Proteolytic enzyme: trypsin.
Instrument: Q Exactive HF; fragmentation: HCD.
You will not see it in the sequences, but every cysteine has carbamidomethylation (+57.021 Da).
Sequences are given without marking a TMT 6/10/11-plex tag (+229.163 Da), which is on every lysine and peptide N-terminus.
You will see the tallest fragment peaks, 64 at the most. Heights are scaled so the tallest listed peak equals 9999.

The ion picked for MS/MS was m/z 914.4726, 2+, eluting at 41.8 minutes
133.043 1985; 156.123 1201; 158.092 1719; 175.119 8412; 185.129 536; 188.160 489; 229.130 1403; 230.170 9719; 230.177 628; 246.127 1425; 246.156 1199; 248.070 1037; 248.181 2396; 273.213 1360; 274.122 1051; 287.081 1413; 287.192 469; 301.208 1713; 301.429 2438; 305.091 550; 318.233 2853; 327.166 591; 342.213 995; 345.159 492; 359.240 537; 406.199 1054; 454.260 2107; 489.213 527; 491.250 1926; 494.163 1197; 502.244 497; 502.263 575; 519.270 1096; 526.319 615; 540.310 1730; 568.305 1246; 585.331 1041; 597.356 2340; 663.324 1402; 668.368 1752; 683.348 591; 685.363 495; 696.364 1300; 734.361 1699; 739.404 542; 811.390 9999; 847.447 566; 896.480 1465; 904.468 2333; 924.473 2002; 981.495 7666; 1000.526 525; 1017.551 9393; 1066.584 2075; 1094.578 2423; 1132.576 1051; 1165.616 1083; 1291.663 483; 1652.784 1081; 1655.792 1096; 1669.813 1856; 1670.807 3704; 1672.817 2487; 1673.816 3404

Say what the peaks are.
imm. C(cam) (133.04), y1-NH3+ (158.09), y1+ (175.12), internal LA (185.13), y2-NH3+ (229.13), intact tag (230.17), internal CL-CO (246.13), y2+ (246.16), internal SC (248.07), a1+ (273.21), internal CL (274.12), internal GSC-H2O (287.08), b1+ (301.21), internal GSC (305.09), y3-NH3+ (342.21), internal CLA (345.16), y3+ (359.24), b2+ (454.26), b7++ (491.25), y4-NH3+ (502.24), y4+ (519.27), a3+ (540.31), b3+ (568.31), y6+ (663.32), a4+ (668.37), b4+ (696.36), y7+ (734.36), b5+ (811.39), y8+ (847.45), a6+ (896.48), y9+ (904.47), b6+ (924.47), b7+ (981.50), y10-NH3+ (1000.53), y10+ (1017.55), a8+ (1066.58), b8+ (1094.58), y11+ (1132.58), b9+ (1165.62), b11-H2O+ (1291.66)

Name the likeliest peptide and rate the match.
AH(ox)NQDLGLAGSCLAR
Posterior probability: 0.90
Close rivals: none found

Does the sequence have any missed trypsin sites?
No site was missed.

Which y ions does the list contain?
y1, y2, y3, y4, y6, y7, y8, y9, y10 and y11.